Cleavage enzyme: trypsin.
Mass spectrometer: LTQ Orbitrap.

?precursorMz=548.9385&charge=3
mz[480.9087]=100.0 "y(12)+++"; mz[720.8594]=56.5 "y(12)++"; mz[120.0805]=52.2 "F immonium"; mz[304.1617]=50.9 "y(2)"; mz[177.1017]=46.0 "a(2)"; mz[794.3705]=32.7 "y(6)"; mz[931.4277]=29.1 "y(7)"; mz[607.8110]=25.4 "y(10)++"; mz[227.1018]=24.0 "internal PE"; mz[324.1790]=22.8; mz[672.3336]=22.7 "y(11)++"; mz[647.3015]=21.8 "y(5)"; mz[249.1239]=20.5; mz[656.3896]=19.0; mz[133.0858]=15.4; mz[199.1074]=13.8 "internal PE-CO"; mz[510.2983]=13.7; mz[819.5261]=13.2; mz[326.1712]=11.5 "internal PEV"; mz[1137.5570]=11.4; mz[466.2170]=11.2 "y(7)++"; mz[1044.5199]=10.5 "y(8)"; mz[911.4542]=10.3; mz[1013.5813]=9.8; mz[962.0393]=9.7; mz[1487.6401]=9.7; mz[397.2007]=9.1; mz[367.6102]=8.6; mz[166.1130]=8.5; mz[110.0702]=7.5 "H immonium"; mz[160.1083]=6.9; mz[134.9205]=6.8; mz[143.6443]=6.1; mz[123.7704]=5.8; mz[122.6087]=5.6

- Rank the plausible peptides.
  1. GFPEVALHFVEDER	0.99